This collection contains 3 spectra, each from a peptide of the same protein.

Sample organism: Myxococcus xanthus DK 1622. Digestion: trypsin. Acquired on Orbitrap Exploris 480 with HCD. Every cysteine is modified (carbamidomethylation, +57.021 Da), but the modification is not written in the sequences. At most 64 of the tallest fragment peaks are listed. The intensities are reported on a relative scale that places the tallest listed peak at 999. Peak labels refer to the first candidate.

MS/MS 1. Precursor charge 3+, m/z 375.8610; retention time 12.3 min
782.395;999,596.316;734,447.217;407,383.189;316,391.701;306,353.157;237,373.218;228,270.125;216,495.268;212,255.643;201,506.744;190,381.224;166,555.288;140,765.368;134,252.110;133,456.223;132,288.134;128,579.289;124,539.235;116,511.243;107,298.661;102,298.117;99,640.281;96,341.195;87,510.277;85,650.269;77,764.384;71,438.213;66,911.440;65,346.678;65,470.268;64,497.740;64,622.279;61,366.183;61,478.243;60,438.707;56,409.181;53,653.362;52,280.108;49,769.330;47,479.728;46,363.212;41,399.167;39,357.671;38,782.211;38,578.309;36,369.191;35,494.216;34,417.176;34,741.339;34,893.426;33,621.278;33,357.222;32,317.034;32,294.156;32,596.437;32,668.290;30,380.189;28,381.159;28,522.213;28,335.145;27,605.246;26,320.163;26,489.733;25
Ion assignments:
mz,ion
381.22,y3 +HPK
495.27,y4 +N
596.32,y5 +T
298.66,y5(2+)
782.40,y6 +W
391.70,y6(2+)
911.44,y7 +E
456.22,y7(2+)
506.74,y8(2+) +T
363.21,y3-H2O
478.24,y4-NH3
578.31,y5-H2O
579.29,y5-NH3
764.38,y6-H2O
765.37,y6-NH3
383.19,y6-NH3(2+)
893.43,y7-H2O
447.22,y7-H2O(2+)
497.74,y8-H2O(2+)
252.11,int. NH
270.13,int. WT-H2O
288.13,int. WT
335.15,int. TNH-H2O
353.16,int. TNH
399.17,int. TEW-H2O
417.18,int. TEW
539.24,int. WTNH
Proposed peptide: LTEWTNHPK (secure)

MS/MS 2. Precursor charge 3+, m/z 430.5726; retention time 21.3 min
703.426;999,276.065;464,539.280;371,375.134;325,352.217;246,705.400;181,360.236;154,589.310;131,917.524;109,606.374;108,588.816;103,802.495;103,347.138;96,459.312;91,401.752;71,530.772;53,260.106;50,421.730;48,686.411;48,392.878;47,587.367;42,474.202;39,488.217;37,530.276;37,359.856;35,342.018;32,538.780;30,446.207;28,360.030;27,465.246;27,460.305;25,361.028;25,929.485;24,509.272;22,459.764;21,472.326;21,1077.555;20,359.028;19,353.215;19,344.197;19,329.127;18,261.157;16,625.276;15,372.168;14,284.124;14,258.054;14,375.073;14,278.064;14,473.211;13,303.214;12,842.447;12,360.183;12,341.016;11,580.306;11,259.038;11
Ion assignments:
mz,ion
303.21,y2 +KR
360.24,y3 +G
606.37,y5 +FV
703.43,y6 +P
352.22,y6(2+)
802.50,y7 +V
401.75,y7(2+)
917.52,y8 +D
1077.56,y9 +C
539.28,y9(2+)
359.86,y9(3+)
588.82,y10(2+) +V
392.88,y10(3+)
488.22,b4
530.28,y9-H2O(2+)
530.77,y9-NH3(2+)
580.31,y10-NH3(2+)
260.11,int. VC
276.07,int. CD
344.20,int. VPF
375.13,int. VCD
474.20,int. VCDV
Proposed peptide: IVCDVPFVGKR (secure)
Looks chimeric with: ITFSHPVTFGGK [z=3] - y3 261.16, y5 509.27, y7 705.40, y9 929.49

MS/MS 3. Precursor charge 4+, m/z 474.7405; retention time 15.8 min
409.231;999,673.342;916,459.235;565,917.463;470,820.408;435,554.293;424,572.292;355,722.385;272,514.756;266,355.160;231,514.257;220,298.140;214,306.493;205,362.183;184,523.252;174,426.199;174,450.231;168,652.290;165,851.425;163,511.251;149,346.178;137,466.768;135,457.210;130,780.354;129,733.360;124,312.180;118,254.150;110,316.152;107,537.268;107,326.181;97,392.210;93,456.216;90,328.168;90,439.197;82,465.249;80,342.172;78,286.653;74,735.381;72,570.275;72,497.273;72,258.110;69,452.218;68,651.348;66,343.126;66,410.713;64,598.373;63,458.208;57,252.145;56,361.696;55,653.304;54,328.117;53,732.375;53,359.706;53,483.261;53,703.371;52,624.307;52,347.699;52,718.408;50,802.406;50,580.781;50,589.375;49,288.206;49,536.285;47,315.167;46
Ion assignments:
mz,ion
312.18,y2 +HR
409.23,y3 +P
572.29,y4 +Y
286.65,y4(2+)
673.34,y5 +T
820.41,y6 +F
410.71,y6(2+)
917.46,y7 +P
459.24,y7(2+)
306.49,y7(3+)
497.27,b5
554.29,b6 +G
651.35,b7 +P
326.18,b7(2+)
722.39,b8 +A
361.70,b8(2+)
851.43,b9 +E
392.21,y3-NH3
328.17,y5-H2O(2+)
802.41,y6-H2O
450.23,y7-H2O(2+)
514.26,y8-H2O(2+)
514.76,y8-NH3(2+)
536.29,b6-H2O
537.27,b6-NH3
258.11,int. EQ
298.14,int. PEA
346.18,int. PFT
355.16,int. EQP
426.20,int. PAEQ
523.25,int. PAEQP
Proposed peptide: AKPEAGPAEQPFTYPHR (secure)

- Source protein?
  L-lysine 2,3-aminomutase (MXAN_4699, Q1D3A8).

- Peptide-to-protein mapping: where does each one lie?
  AKPEAGPAEQPFTYPHR (8-24), LTEWTNHPK (123-131), IVCDVPFVGKR (385-395).

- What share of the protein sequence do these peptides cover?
  37 of 456 amino acid residues (8%).